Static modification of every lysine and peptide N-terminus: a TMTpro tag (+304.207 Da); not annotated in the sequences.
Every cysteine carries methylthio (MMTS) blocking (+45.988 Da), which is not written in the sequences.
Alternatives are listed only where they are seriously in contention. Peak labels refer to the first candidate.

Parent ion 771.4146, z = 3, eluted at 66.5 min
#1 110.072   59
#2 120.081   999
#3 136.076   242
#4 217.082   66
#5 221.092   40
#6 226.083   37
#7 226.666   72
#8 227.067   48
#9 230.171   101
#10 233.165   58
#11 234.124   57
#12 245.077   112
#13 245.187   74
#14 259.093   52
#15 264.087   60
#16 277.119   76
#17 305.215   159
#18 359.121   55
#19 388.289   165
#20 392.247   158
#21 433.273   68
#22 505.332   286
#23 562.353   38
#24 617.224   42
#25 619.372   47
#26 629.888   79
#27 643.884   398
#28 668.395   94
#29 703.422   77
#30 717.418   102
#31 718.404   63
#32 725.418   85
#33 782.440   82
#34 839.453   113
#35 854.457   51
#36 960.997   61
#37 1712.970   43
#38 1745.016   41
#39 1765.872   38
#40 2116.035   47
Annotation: 245.187 y2 +IL, 392.247 b1 +S, 505.332 b2 +I, 668.395 b3 +Y, 725.418 b4 +G, 854.457 b5 +E, 643.884 b6²⁺ +K, 717.418 b7²⁺ +F, 839.453 b9²⁺ +ED, 960.997 b11²⁺ +EN, 217.082 ED-CO internal, 221.092 YG internal, 227.067 ED-H2O internal, 245.077 ED internal, 277.119 FE internal, 359.121 DEN internal, 562.353 EK internal, 619.372 GEK internal, 782.440 YGEK internal, 120.081 imm. F, 136.076 imm. Y, 305.215 intact tag
Candidate peptides: {"SIYGEKFEDENFIL": "99%"}
Modifications: only the fixed ones | Formula: C95[13C]14H164N18[15N]4O32 | Precursor mass error: -0.6 ppm | Matched intensity: 75% | Bond coverage: 10 of 13 | Source protein: Peptidyl-prolyl cis-trans isomerase A (PPIA, P62937) | Position in protein: 77-90 | Neutral mass: 2311.222 Da | Order not shown by the fragments: E8-D9, E10-N11

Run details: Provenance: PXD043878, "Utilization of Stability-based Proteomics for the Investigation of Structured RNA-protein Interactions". The sample material stems from Homo sapiens. The peptides come from proteins digested with trypsin. Spectra were acquired by HCD fragmentation; the instrument was Orbitrap Exploris 480.